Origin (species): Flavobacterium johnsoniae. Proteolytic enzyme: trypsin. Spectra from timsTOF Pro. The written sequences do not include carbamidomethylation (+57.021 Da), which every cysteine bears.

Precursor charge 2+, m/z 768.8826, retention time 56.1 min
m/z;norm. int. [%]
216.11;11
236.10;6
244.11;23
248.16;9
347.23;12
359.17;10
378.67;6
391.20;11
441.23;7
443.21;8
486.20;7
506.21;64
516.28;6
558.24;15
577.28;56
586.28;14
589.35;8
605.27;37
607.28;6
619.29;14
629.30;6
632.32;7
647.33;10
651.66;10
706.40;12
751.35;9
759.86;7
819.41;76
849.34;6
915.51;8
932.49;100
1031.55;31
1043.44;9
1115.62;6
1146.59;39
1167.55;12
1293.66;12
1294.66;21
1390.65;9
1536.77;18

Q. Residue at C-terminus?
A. Lysine [K].

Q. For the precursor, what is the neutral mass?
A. Evaluating 2 × (m/z − 1.00728) gives 1535.751 Da.

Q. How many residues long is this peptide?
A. It contains 13 residues.

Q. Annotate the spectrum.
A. 248.16 y2, 347.23 y3, 589.35 y5, 819.41 y7, 932.49 y8, 516.28 y9^2+, 1146.59 y10, 1293.66 y11, 647.33 y11^2+, 244.11 b2, 506.21 b4, 605.27 b5, 1390.65 b12, 577.28 a5, 1536.77 precursor

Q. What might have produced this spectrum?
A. GWFDVIDDIEVTK (99%)

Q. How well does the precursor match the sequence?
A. The expected m/z is 768.8827, making the error -0.1 ppm.

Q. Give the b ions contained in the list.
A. b2, b4, b5 and b12.

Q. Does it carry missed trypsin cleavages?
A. The peptide contains none.